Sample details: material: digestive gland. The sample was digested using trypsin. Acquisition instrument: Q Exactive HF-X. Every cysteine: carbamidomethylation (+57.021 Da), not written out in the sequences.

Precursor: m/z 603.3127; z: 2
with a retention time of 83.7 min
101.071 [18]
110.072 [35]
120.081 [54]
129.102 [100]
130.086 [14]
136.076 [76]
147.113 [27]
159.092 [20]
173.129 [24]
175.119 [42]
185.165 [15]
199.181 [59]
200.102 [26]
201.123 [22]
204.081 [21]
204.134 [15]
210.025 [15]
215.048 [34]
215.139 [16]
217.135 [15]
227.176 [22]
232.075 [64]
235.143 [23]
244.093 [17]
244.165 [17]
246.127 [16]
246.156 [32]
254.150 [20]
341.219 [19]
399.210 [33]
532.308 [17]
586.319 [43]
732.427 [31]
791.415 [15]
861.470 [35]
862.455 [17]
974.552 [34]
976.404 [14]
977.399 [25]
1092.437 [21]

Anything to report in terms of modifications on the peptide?
No.

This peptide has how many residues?
11 residues.

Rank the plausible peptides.
ACLESLTNLGK
Assignment confidence: very strong, 99%

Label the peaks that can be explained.
y1-H2O+ 129.102
b2+ 232.075
y8+ 861.470
y9+ 974.552
y7+ 732.427
y1+ 147.113
a2+ 204.081
y5+ 532.308
y2+ 204.134
y1-NH3+ 130.086

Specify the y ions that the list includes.
y1, y2, y5, y7, y8 and y9.